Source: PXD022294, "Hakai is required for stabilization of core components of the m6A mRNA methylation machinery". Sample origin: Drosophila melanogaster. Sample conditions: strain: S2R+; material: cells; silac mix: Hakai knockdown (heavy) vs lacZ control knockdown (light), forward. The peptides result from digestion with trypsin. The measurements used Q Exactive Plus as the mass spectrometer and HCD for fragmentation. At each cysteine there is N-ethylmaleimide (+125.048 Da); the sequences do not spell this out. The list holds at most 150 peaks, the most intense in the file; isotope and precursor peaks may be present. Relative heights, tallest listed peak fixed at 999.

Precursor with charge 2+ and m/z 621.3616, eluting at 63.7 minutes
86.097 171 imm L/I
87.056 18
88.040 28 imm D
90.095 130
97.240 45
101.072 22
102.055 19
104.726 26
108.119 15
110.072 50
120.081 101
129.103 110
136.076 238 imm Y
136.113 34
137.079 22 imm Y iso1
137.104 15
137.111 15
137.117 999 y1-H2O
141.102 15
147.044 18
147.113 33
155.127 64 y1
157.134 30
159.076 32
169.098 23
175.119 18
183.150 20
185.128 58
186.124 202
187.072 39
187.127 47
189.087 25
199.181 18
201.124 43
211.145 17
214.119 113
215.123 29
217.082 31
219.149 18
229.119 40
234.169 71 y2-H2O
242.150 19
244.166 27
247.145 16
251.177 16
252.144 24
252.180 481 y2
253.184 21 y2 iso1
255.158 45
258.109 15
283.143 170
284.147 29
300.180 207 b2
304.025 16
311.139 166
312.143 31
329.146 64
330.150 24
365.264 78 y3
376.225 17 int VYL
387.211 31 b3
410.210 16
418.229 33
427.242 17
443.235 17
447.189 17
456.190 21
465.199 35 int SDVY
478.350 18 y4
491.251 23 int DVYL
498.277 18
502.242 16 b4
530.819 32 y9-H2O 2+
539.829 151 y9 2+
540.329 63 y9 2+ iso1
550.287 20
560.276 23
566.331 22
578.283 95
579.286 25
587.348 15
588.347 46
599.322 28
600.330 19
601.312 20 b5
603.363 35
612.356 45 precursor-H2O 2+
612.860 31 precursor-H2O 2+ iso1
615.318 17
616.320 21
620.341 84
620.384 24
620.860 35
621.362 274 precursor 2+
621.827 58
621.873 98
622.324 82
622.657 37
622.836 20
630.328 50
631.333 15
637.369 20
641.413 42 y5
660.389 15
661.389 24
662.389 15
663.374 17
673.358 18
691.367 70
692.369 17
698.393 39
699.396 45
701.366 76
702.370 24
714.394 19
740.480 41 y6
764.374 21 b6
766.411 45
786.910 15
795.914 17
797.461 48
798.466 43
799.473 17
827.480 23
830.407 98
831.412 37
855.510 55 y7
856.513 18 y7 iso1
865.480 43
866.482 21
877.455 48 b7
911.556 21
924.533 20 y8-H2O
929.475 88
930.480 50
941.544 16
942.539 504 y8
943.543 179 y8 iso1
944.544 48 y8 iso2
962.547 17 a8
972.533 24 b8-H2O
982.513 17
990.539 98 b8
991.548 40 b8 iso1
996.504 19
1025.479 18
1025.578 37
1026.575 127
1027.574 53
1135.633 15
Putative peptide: YK[Label:13C(6)15N(2)]SDVYLLPK[Label:13C(6)15N(2)], high, 99%
Modified residues: a heavy SILAC label on K2 and a heavy SILAC label on K10
Calculated mass: 1240.7038 Da
Backbone bonds with an ion: 9 of 9
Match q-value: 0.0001
Neutral mass: 1240.709 Da